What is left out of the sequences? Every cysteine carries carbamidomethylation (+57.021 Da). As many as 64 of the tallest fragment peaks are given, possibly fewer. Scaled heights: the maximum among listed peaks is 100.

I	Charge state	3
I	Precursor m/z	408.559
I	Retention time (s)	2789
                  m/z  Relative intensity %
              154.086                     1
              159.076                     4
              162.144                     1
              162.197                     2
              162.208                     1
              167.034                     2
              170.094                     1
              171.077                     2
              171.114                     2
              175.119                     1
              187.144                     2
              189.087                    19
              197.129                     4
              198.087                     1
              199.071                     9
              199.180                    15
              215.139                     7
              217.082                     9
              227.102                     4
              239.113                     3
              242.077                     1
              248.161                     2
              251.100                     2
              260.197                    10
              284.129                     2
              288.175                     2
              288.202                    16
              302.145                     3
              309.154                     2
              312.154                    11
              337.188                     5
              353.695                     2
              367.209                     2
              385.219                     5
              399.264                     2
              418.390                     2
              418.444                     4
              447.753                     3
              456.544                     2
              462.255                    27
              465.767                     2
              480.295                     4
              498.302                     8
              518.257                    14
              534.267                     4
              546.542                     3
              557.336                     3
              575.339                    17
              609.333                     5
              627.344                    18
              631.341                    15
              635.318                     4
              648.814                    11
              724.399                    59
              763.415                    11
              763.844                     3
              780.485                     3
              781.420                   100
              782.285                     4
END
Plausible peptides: {"DTLIGPELHTK": "secure"}
Modifications: none
Formula: C54H90N14O18
Monoisotopic mass: 1222.6558 Da
Intensity explained: 59%
Cleavages seen: 8 of 10
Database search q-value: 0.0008
Observed mass: 1222.655 Da
Order not fixed by the main ion series: D1-T2, T10-K11
Matched peaks:
| m/z | ion |
|---|---|
| 248.161 | y2+ |
| 385.219 | y3+ |
| 498.302 | y4+ |
| 627.344 | y5+ |
| 724.399 | y6+ |
| 781.420 | y7+ |
| 447.753 | y8++ |
| 217.082 | b2+ |
| 367.209 | y3-H2O+ |
| 480.295 | y4-H2O+ |
| 609.333 | y5-H2O+ |
| 353.695 | y6-H2O++ |
| 763.415 | y7-H2O+ |
| 199.071 | b2-H2O+ |
| 312.154 | b3-H2O+ |
| 189.087 | a2+ |
| 171.114 | internal-IG |
| 187.144 | internal-TL-CO |
| 197.129 | internal-TL-H2O |
| 215.139 | internal-TL |
| 227.102 | internal-PE |
| 239.113 | internal-HT |

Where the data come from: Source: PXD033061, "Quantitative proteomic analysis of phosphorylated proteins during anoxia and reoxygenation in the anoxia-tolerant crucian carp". Species sampled: Carassius carassius. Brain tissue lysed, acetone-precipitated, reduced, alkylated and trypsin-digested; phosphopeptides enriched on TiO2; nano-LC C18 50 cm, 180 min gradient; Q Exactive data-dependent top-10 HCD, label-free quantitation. Recorded for this sample: material: brain; extract: phosphopeptides (TiO2 enrichment). The sample was digested using trypsin. The experiment used Q Exactive as its mass spectrometer.